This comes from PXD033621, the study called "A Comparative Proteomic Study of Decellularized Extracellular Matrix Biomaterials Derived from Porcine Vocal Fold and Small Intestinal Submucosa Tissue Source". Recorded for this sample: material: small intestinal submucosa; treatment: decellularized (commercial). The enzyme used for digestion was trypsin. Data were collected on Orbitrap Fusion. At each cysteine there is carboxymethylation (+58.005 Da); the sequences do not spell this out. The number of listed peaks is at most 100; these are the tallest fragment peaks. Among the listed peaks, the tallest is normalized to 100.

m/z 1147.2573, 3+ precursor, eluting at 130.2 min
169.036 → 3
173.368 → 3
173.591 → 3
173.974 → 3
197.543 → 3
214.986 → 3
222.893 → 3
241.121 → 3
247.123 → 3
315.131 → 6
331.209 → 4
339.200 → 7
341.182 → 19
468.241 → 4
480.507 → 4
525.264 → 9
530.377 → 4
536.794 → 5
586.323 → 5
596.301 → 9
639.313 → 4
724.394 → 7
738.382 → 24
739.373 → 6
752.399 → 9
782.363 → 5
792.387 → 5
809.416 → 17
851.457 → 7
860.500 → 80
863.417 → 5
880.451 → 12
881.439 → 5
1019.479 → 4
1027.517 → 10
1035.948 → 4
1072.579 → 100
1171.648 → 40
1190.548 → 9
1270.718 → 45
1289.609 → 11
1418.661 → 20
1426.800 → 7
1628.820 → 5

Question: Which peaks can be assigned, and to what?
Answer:
internal-QGE: 315.131
y3: 331.209
internal-PIQ: 339.200
b5: 525.264
y10^2+: 536.794
y11^2+: 586.323
internal-PIQGEA: 596.301
b6: 639.313
b7: 738.382
b8-NH3: 792.387
b8: 809.416
y8: 860.500
b9-NH3: 863.417
b9: 880.451
b10: 1027.517
y10: 1072.579
y11: 1171.648
b11: 1190.548
y12: 1270.718
b12: 1289.609
b13: 1418.661
y14: 1426.800
b15: 1628.820

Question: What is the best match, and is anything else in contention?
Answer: ALQDPNVAAFM(+31.99)VEPIQGEAGVVVPDPGYLVGVR
Confidence in the match: high, 90%
Other possibilities: none close

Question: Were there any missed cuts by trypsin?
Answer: None.

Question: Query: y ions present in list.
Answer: y3, y8, y10, y11, y12 and y14.